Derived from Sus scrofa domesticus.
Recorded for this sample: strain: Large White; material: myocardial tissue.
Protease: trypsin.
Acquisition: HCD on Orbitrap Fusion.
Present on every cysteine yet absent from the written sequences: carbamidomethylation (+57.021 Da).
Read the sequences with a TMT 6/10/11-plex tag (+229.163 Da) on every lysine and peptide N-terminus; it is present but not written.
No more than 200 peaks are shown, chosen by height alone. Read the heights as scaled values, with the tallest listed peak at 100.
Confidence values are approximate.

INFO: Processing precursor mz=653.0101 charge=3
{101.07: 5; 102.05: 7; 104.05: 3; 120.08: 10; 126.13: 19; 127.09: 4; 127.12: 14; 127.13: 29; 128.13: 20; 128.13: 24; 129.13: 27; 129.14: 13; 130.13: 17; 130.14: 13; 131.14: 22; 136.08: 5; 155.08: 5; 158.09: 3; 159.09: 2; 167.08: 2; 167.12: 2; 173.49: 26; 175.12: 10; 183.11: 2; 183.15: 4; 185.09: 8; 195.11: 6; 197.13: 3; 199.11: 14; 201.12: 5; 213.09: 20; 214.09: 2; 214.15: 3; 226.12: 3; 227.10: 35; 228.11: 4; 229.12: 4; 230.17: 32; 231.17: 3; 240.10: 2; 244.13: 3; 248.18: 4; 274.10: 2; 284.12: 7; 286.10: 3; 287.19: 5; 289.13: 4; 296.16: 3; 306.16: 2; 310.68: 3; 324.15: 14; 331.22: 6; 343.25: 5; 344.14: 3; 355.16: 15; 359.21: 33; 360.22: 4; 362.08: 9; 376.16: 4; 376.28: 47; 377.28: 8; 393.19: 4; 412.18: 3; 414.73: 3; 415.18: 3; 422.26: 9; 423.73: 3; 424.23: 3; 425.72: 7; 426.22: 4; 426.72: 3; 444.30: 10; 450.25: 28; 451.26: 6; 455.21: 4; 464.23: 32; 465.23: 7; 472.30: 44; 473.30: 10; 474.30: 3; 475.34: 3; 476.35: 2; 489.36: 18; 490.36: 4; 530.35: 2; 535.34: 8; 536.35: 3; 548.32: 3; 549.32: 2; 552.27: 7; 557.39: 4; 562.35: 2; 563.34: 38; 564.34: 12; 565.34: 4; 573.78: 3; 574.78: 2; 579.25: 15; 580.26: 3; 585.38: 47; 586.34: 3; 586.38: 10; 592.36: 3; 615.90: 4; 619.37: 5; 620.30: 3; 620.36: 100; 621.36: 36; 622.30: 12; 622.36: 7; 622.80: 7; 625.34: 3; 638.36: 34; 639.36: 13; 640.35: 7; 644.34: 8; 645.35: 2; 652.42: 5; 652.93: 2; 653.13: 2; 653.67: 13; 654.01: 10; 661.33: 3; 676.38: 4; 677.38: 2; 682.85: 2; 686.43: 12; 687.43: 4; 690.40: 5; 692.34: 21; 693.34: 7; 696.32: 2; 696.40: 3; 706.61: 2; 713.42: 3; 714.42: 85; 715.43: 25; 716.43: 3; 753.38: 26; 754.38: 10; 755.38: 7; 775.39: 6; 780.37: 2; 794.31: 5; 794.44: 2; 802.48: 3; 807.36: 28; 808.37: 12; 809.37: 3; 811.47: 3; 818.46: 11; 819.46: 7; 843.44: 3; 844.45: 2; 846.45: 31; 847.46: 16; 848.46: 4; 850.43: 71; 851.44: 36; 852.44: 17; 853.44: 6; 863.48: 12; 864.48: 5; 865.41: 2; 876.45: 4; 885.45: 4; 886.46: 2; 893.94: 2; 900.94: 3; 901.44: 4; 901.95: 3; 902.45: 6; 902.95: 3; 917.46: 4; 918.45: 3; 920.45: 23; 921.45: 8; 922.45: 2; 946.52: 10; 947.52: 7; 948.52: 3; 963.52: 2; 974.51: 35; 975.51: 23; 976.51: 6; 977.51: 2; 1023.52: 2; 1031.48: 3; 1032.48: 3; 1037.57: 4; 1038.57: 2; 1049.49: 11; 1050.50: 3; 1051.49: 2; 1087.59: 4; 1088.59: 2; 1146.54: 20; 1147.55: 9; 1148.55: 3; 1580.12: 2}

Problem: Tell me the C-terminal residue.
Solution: Residue: arginine (R).

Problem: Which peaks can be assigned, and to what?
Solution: 714.42 b4, 585.38 b3, 472.30 b2, 359.21 b1, 230.17 cleaved tag, 464.23 y4, 127.13 reporter ion, 807.36 y7, 129.13 reporter ion, 715.43 b4 isotope, 128.13 reporter ion, 920.45 y8, 131.14 reporter ion, 692.34 y6, 128.13 reporter ion, 1146.54 y10, 126.13 reporter ion, 130.13 reporter ion, 579.25 y5, 127.12 reporter ion, 324.15 EPP internal, 130.14 reporter ion, 129.14 reporter ion, 622.30 y11^2+, 686.43 a4, 808.37 y7 isotope, 1049.49 y9, 586.38 b3 isotope, 175.12 y1, 473.30 b2 isotope, 444.30 a2, 1147.55 y10 isotope, 921.45 y8 isotope, 622.80 y11^2+ isotope, 465.23 y4 isotope, 552.27 PPEID internal, 693.34 y6 isotope, 102.05 immonium E, 331.22 a1, 360.22 b1 isotope, 557.39 a3, 455.21 PEID internal, 289.13 y2-NH3, 393.19 y3, 687.43 a4 isotope, 376.16 y3-NH3, 1037.57 b7, 811.47 b5, 573.78 y10^2+, 1148.55 y10 2nd isotope, 231.17 cleaved tag isotope, 716.43 b4 2nd isotope, 158.09 y1-NH3, 1031.48 y9-H2O, 1032.48 y9-H2O isotope, 580.26 y5 isotope, 344.14 DLD internal, 1050.50 y9 isotope, 809.37 y7 2nd isotope, 104.05 immonium M, 415.18 DLDA internal, 922.45 y8 2nd isotope, 1038.57 b7 isotope, 274.10 DAS internal, 1051.49 y9 2nd isotope, 306.16 y2

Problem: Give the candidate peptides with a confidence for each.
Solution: EILEPPEIDLDASMR 99%

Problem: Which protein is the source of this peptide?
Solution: Titin (A0A480SN35), residues 13374 to 13388; number of other genes with the same peptide: 19.

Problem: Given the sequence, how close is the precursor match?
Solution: Computed m/z 653.0098, giving +0.4 ppm error.

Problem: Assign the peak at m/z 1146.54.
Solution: Peak at m/z 1146.54, assigned y10: the last 10 residues (PEIDLDASMR), charge 1+.